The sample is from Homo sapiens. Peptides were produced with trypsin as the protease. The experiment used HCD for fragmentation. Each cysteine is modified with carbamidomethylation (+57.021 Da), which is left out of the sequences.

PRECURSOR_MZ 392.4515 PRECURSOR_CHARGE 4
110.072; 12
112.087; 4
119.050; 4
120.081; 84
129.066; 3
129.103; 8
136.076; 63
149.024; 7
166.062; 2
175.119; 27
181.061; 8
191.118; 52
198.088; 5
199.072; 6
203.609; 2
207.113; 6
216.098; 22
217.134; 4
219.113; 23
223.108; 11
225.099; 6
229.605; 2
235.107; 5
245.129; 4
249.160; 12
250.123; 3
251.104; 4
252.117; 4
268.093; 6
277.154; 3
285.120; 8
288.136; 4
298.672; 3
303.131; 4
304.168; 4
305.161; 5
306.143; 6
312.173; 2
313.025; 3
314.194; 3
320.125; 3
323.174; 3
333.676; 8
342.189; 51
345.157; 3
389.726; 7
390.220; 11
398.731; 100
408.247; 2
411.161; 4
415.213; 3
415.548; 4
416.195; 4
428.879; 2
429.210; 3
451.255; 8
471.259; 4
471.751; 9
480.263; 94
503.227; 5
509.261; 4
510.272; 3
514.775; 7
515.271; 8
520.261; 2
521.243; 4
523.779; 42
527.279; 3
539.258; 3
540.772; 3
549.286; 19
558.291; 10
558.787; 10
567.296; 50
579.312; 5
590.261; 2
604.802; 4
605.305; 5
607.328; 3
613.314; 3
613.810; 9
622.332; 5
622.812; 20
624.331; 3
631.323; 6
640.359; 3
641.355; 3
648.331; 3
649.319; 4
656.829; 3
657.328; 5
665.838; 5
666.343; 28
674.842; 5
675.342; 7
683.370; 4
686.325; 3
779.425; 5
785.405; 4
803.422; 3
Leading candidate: AFSQSSYLSQHRR, probability 0.99
Mods: none
Chemical formula: C67H103N23O21
Calculated mass: 1565.7699 Da
Intensity explained: 80%
Organism: Homo sapiens
Neutral mass: 1565.777 Da
Fragment annotation: immonium H (110.072) | immonium R-NH3 (112.087) | immonium F (120.081) | immonium Y (136.076) | y(1) (175.119) | a(2) (191.118) | int. SQ-H2O (198.088) | int. FS-CO (207.113) | int. SQ (216.098) | b(2) (219.113) | int. SY-CO (223.108) | int. FS (235.107) | int. YL-CO (249.160) | int. SY (251.104) | int. YL (277.154) | int. SQS-H2O (285.120) | b(3)-H2O (288.136) | y(4)^2 (298.672) | int. SQS (303.131) | b(3) (306.143) | y(2)-NH3 (314.194) | y(5)-NH3^2 (333.676) | y(5)^2 (342.189) | y(6)-H2O^2 (389.726) | y(6)-NH3^2 (390.220) | y(6)^2 (398.731) | b(4)-H2O (416.195) | y(3)-NH3 (451.255) | y(7)-H2O^2 (471.259) | y(7)-NH3^2 (471.751) | y(7)^2 (480.263) | b(5)-H2O (503.227) | int. SQHR (509.261) | y(8)-H2O^2 (514.775) | y(8)-NH3^2 (515.271) | y(8)^2 (523.779) | y(9)-H2O^2 (558.291) | y(9)-NH3^2 (558.787) | y(9)^2 (567.296) | y(4)-NH3 (579.312) | b(6)-H2O (590.261) | y(10)-NH3^2 (622.812) | y(10)^2 (631.323) | y(11)-H2O^2 (665.838) | y(5)-NH3 (666.343) | y(11)^2 (674.842) | y(11)^2+i (675.342) | y(5) (683.370) | y(6)-NH3 (779.425)